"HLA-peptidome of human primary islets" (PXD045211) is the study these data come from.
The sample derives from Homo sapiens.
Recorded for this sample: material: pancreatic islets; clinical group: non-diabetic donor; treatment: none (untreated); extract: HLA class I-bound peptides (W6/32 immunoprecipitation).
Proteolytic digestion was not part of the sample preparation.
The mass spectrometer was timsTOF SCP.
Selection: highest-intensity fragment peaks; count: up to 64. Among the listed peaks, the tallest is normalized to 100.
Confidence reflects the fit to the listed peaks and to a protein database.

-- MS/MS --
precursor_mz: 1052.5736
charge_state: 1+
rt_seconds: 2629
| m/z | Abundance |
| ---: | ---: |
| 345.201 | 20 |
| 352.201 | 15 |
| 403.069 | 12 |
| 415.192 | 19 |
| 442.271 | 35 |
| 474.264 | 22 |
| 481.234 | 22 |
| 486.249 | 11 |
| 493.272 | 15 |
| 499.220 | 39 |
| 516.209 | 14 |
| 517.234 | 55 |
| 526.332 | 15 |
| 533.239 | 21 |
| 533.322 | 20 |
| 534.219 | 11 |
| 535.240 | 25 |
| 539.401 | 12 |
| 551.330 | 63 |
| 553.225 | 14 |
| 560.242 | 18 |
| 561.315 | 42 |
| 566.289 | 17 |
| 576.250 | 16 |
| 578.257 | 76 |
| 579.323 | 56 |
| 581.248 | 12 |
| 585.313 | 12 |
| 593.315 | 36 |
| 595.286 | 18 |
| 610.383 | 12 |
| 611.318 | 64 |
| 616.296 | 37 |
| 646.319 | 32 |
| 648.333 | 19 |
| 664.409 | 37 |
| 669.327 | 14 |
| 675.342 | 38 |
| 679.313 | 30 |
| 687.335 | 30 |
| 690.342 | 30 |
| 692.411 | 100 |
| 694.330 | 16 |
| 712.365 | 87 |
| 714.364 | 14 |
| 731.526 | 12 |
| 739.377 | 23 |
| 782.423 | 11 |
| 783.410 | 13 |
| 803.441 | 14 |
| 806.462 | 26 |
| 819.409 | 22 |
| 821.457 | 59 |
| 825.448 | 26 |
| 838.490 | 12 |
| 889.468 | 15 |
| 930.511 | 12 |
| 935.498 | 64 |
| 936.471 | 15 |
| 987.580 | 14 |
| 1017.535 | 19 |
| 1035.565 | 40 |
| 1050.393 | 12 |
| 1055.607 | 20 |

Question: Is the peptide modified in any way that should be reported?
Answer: No, nothing to report.

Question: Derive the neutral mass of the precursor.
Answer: Take the m/z, subtract 1.00728, multiply what remains by 1, and you get 1051.566 Da.

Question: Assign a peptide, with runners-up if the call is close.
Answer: NLLTHIENV (confidence 99%)

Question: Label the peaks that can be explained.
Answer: 352.20: internal-LTH, 442.27: b4, 474.26: y4, 551.33: a5, 561.32: b5-18, 579.32: b5, 611.32: y5, 664.41: a6, 692.41: b6, 712.37: y6, 803.44: b7-18, 821.46: b7, 825.45: y7, 935.50: b8

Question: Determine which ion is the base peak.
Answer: It is b6 at m/z 692.411: the first 6 residues (NLLTHI), charge 1+.

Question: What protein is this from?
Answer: PHD finger protein 20-like protein 1 (PHF20L1, A8MW92), residues 946 to 954.